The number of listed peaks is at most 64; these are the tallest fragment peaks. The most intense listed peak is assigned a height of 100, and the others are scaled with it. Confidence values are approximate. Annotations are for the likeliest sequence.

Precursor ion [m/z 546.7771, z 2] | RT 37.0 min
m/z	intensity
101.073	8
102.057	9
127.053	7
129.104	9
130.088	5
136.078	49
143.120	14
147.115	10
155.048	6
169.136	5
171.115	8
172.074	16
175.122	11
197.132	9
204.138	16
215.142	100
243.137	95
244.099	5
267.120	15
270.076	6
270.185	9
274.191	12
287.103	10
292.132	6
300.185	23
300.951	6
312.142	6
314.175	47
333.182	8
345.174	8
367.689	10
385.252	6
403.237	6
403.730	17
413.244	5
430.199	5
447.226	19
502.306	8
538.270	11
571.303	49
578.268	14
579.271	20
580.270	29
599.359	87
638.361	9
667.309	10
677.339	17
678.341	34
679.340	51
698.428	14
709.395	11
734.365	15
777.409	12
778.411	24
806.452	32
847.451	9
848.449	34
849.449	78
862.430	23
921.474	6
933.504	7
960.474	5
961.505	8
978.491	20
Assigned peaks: y1+ at 147.115 | y5+ at 638.361 | y6+ at 709.395 | y7+ at 806.452 | y7++ at 403.730 | y8+ at 921.474 | b2+ at 172.074 | b3+ at 287.103 | y1-H2O+ at 129.104 | y1-NH3+ at 130.088 | b2-NH3+ at 155.048 | b3-NH3+ at 270.076 | parent-NH3++ at 538.270 | Q immonium at 101.073 | Y immonium at 136.078
Candidates:
1. GNDPASQYLK (probable, 90%)
Mods: none
Formula: C47H73N13O17
Calculated monoisotopic mass: 1091.5247 Da
Explained intensity: 17%
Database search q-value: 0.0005
Source protein: FMN dependent NADH:quinone oxidoreductase (azoR, A0A2R7ZZ54)
Residues: 153-162
Protein's organism: Carnobacterium divergens
Measured neutral mass: 1091.540 Da
Probable second peptide in the scan: LEAVVMNEGK (2+), giving y2+ at 204.138 | b2+ at 243.137 | b3+ at 314.175 | y3+ at 333.182 | b4+ at 413.244 | y4+ at 447.226 | y5+ at 578.268 | y6+ at 677.339 | y8+ at 847.451

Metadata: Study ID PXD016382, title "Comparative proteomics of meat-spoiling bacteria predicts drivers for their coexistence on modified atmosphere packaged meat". Protein digestion was performed with trypsin. Data were collected with HCD fragmentation on Q Exactive HF-X.